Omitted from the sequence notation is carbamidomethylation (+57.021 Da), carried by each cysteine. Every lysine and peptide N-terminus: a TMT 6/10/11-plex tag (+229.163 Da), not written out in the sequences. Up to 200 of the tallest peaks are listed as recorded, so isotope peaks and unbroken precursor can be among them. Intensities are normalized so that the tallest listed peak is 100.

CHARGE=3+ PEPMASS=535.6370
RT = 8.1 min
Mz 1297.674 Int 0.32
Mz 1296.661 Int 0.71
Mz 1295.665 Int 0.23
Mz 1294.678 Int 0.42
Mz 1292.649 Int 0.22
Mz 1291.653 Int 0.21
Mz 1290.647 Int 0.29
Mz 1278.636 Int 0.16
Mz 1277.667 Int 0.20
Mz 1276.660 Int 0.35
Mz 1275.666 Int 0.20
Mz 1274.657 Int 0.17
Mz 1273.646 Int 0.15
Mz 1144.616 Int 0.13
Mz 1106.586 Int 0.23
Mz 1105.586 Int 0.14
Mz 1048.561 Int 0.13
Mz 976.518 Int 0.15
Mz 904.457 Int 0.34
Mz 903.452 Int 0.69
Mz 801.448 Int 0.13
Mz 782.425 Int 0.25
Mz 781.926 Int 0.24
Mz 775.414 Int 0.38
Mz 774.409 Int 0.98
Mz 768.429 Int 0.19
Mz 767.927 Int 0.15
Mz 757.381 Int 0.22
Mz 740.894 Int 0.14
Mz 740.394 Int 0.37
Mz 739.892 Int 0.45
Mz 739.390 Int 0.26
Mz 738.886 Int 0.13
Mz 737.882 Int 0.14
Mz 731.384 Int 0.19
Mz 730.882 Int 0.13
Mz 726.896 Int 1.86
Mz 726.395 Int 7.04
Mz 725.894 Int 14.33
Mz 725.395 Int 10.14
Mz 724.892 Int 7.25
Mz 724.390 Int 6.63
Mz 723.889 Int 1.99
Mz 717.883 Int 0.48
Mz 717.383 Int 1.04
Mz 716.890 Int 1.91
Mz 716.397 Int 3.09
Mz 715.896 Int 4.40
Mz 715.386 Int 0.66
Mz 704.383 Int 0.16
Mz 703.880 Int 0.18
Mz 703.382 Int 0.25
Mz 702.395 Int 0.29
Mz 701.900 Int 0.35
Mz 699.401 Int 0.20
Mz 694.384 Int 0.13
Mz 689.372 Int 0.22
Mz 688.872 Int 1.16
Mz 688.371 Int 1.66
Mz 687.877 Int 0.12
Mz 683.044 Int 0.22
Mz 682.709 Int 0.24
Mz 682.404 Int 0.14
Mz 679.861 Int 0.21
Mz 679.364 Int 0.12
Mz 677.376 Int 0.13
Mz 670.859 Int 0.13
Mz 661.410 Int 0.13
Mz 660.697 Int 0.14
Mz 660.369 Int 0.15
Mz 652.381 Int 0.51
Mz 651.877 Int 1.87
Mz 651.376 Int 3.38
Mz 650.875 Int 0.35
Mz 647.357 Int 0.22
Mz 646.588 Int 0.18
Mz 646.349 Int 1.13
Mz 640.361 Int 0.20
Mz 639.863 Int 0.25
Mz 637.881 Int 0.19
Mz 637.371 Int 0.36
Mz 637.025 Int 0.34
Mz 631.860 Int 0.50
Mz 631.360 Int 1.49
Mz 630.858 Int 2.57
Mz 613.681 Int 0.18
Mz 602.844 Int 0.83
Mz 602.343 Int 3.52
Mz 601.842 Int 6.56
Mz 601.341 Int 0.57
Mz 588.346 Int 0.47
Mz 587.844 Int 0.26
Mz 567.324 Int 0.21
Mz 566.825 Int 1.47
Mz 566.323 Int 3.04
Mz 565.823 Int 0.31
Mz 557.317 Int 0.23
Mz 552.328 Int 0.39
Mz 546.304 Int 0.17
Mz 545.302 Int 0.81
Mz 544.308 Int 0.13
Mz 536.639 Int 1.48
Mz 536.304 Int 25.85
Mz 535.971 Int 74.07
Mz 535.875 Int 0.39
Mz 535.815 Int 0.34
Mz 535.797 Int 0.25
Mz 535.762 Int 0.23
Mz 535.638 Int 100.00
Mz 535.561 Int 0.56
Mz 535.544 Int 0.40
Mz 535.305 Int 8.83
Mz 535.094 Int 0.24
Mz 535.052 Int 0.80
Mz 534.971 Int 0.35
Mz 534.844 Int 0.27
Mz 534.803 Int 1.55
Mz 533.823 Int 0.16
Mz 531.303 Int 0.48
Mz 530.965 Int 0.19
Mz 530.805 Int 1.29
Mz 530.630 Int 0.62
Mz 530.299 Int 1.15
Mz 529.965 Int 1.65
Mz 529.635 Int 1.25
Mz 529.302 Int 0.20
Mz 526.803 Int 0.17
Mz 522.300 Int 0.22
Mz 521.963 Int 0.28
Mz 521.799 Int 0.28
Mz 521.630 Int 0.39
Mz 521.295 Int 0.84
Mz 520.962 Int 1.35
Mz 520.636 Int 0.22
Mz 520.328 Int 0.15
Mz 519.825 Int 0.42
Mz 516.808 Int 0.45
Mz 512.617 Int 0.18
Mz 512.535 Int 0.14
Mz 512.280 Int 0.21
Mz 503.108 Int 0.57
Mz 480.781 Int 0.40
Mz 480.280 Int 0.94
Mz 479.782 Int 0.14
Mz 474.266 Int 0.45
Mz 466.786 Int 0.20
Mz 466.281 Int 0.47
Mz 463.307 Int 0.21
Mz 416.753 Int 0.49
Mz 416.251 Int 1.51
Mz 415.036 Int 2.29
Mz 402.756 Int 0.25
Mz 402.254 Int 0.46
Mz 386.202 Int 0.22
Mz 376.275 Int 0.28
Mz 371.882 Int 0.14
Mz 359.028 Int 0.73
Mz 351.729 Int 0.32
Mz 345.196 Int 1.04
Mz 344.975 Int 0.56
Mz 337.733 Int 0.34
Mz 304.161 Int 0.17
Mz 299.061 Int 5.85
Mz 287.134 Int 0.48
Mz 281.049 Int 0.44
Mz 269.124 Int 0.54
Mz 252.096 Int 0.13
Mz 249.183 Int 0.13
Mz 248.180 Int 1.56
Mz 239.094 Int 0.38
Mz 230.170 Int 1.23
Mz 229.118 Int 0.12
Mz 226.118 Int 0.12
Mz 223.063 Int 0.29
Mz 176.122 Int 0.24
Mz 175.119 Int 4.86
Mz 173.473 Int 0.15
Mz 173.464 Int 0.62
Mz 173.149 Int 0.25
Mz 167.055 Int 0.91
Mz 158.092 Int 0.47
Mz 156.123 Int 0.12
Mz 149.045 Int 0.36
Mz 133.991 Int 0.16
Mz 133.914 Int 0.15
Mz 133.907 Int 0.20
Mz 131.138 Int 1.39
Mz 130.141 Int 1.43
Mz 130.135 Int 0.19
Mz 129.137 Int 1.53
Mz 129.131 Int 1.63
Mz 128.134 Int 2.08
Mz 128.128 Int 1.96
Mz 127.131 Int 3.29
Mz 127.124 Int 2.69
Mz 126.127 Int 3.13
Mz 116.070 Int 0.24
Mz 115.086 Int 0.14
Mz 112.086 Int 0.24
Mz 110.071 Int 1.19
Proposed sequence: DKEQTAAVER
Estimated confidence: secure, 99%
Modified residues: only the fixed ones | Calculated mass: 1603.8935 Da | Error: -2.7 ppm | Intensity explained: 45% | Organism: Chaetomium thermophilum | Order taken from the database: none
Peak identities: y1 +R 175.119, y2 +E 304.161, y4 +AV 474.266, y5 +A 545.302, y6 +T 646.349, y7 +Q 774.409, y8 +E 903.452, y9++ +K 630.858, b1 +D 345.196, b2++ +K 351.729, b3++ +E 416.251, b4++ +Q 480.280, b5++ +T 530.805, b6++ +A 566.323, b7++ +A 601.842, b8++ +V 651.376, b9++ +E 715.896, y1-NH3 158.092, y2-NH3 287.134, y3-NH3 386.202, y7-NH3 757.381, b6-H2O++ 557.317, prec-H2O+++ 529.635, prec-NH3+++ 529.965, prec+++ 535.638, imm R-NH3 112.086, tag ion 230.170, reporter 126.127, reporter 127.124, reporter 127.131, reporter 128.128, reporter 128.134, reporter 129.131, reporter 129.137, reporter 130.135, reporter 130.141, reporter 131.138, y1 iso1 176.122, b3++ iso1 416.753, b4++ iso1 480.781, prec-NH3+++ iso1 530.299, prec-NH3+++ iso2 530.630, prec-NH3+++ iso3 530.965, b5++ iso1 531.303, y5 iso1 546.304, b6++ iso1 566.825, b6++ iso2 567.324, b7++ iso1 602.343, b7++ iso2 602.844, y9++ iso1 631.360, y9++ iso2 631.860, y6 iso1 647.357, b8++ iso1 651.877, b8++ iso2 652.381, b9++ iso1 716.397, y7 iso1 775.414, y8 iso1 904.457

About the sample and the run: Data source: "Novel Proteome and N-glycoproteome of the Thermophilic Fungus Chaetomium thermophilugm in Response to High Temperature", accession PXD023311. The specimen is from Thermochaetoides thermophila. Recorded for this sample: strain: CGMCC 3.17990; material: mycelium; medium: CCM medium; time: 3 days growth; temperature: 30, 50 and 55 °C mixed in one TMT set; fraction: 5. The protease here was trypsin. MS instrument: Q Exactive Plus | fragmentation: HCD.